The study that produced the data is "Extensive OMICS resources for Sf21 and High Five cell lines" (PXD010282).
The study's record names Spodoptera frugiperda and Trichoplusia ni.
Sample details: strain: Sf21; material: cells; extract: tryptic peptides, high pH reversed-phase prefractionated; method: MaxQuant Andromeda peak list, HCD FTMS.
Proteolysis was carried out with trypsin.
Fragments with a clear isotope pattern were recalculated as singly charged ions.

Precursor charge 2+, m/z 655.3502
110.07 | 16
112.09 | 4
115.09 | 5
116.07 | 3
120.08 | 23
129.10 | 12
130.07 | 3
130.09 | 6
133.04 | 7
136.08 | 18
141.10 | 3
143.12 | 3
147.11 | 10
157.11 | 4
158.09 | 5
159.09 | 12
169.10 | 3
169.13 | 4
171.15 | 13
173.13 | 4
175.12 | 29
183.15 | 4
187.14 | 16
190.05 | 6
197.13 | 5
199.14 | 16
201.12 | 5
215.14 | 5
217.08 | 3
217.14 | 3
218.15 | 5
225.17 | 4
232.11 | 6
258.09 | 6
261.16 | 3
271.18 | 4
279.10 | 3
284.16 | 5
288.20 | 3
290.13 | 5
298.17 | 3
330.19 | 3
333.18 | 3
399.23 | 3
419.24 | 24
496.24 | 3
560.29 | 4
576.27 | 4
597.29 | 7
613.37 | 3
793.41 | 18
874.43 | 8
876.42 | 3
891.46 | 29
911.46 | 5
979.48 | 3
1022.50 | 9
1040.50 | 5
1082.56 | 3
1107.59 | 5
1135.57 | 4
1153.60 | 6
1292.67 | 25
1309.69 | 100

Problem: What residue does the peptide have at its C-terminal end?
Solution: Arginine (R).

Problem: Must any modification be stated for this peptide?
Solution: None to report.

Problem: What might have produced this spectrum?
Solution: RLETLYDMLR
Reliability: very strong, 99%
Close rivals: none

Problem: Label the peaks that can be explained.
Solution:
- 175.12: y1
- 288.20: y2
- 419.24: y3
- 911.46: y7
- 1040.50: y8
- 1153.60: y9
- 399.23: b3
- 613.37: b5
- 891.46: b7
- 1022.50: b8
- 1135.57: b9
- 157.11: y1-18
- 158.09: y1-17
- 271.18: y2-17
- 874.43: b7-17
- 1107.59: a9
- 1309.69: precursor
- 112.09: immonium R-17
- 136.08: immonium Y

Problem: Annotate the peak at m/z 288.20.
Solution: m/z 288.20 represents y2, namely the last 2 residues (LR), charge 1+.

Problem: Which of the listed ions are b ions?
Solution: b3, b5, b7, b8 and b9.